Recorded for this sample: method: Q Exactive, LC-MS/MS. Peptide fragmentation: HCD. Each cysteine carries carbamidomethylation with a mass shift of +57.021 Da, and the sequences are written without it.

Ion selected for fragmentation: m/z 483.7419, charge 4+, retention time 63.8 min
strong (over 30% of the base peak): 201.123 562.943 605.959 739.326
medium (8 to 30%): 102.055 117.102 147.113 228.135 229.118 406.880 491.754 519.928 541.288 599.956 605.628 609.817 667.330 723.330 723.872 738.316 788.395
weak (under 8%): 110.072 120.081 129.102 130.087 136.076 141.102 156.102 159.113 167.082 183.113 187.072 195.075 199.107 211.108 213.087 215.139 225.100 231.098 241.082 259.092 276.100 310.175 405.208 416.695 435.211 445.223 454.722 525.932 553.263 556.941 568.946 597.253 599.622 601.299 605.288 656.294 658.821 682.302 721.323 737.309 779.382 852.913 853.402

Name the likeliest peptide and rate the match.
VQEEIDHVIGRHRSPC 99%

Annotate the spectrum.
y2+ = 276.10 | y5+ = 656.29 | y7++ = 435.21 | y8++ = 491.75 | y9++ = 541.29 | y10++ = 609.82 | y10+++ = 406.88 | y11++ = 667.33 | y11+++ = 445.22 | y12++ = 723.87 | y13++ = 788.40 | y13+++ = 525.93 | y14++ = 852.91 | y14+++ = 568.95 | b2+ = 228.14 | y10-NH3++ = 601.30 | y11-NH3++ = 658.82 | y13-H2O++ = 779.38 | b2-NH3+ = 211.11 | imm. E = 102.06 | imm. H = 110.07

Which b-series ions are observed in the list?
b2.